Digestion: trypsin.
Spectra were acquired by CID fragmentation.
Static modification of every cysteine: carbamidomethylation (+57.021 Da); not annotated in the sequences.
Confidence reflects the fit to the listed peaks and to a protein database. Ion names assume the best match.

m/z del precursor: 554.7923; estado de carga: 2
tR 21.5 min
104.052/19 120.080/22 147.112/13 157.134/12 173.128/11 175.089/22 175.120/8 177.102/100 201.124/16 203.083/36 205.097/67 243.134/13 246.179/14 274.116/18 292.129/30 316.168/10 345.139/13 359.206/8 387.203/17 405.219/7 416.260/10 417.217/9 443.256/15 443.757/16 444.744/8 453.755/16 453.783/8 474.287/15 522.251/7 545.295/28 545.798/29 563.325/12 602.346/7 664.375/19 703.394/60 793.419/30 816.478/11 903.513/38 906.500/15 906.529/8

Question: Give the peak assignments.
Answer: 104.052: imm(M), 120.080: imm(F), 175.089: a2, 175.120: y1, 203.083: b2, 316.168: b3, 416.260: y3, 444.744: y7-H2O(2+), 453.755: y7(2+), 563.325: y4, 664.375: y5, 793.419: y6, 906.500: y7

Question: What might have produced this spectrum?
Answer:
#1 MALETFIQR 0.99
Probable second peptide in the scan: GFSLTQDLVK [z=2] - 147.112: y1, 205.097: b2, 246.179: y2, 292.129: b3, 474.287: y4, 602.346: y5, 703.394: y6, 816.478: y7, 903.513: y8